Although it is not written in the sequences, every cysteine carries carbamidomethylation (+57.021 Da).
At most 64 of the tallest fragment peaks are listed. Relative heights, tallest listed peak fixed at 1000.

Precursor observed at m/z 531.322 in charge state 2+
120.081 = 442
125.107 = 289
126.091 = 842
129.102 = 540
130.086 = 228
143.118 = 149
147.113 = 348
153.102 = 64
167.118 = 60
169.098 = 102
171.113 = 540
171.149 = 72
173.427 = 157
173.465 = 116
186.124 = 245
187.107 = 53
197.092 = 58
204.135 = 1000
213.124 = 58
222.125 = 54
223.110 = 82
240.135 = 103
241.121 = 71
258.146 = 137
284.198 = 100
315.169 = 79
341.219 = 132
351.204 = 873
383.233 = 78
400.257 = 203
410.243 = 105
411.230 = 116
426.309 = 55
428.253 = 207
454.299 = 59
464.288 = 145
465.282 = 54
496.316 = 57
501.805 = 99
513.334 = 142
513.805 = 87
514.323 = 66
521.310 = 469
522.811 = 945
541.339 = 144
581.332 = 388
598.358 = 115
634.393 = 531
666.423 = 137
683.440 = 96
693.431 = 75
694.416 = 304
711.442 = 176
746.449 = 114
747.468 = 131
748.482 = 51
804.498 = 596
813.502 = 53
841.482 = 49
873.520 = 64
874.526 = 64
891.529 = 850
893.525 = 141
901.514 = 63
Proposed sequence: KGEIFGILGK - 0.99
Chemical formula: C50H84N12O13 | Calculated mass: 1060.6281 Da | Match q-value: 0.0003 | Source protein: ABC transporter, ATP-binding protein (nikE2, D5RB32) | Residues: 27-36 | Species: Fusobacterium nucleatum | Precursor neutral mass: 1060.629 Da
Assignments:
imm F 120.081
y1-H2O 129.102
y1-NH3 130.086
y1 147.113
b2-NH3 169.098
b2 186.124
y2-NH3 187.107
y2 204.135
GIL internal 284.198
b3 315.169
GILG internal 341.219
a4 400.257
b4-H2O 410.243
b4 428.253
precursor-NH3 2+ 522.811
y6 634.393
b8-NH3 841.482

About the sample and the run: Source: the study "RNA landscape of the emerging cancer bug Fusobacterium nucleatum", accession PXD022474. The analysed material came from Fusobacterium nucleatum subsp. nucleatum ATCC 23726. Sample details: strain: ATCC 23726. The peptides result from digestion with trypsin. Data were collected with HCD fragmentation on Orbitrap Fusion.